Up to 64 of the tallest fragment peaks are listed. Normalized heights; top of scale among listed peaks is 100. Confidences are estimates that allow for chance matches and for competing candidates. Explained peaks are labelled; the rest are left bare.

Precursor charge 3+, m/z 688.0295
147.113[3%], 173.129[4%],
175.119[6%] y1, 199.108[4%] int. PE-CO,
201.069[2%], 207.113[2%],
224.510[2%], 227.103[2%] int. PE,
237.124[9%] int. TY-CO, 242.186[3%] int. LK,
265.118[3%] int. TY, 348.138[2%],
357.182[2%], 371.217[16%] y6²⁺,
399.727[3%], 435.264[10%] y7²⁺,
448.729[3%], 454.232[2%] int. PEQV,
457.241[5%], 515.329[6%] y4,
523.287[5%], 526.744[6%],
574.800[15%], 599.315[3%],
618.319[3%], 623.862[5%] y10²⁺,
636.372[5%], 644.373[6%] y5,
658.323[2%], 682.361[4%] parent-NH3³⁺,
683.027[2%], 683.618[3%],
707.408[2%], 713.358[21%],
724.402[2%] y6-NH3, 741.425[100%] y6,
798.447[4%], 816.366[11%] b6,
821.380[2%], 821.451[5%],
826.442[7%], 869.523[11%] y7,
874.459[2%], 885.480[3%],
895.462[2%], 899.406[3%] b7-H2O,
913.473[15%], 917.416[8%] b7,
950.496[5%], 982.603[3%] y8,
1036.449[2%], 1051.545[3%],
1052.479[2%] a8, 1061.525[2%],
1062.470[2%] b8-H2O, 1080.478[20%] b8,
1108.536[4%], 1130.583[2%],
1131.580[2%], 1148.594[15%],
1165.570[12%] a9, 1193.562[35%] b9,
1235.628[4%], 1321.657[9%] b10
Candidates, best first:
1) FAYRYDTYLKPEQVLR - confident, 99%
Molecular formula: C97H144N24O26 | Monoisotopic mass: 2061.0684 Da | Error: -0.8 ppm | Explained intensity: 63% | Cleavages seen: 8 of 15
Apparently also in the isolation window: AREIENISPTENAISAFAK (3+), giving y1 147.113, y5 523.287, b5 599.315, y6 636.372, y7 707.408, b6 713.358, y8 821.451, b7 826.442, b8 913.473, y9 950.496, y10 1051.545, y11 1148.594, y12 1235.628

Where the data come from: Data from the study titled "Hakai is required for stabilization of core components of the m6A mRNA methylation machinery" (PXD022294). The biological source of the sample is Drosophila melanogaster. Sample details: strain: S2R+; material: cells; genotype: control knockdown (lacZ dsRNA). Protease for the digest: trypsin. Fragment spectra were generated by HCD and measured on Q Exactive Plus.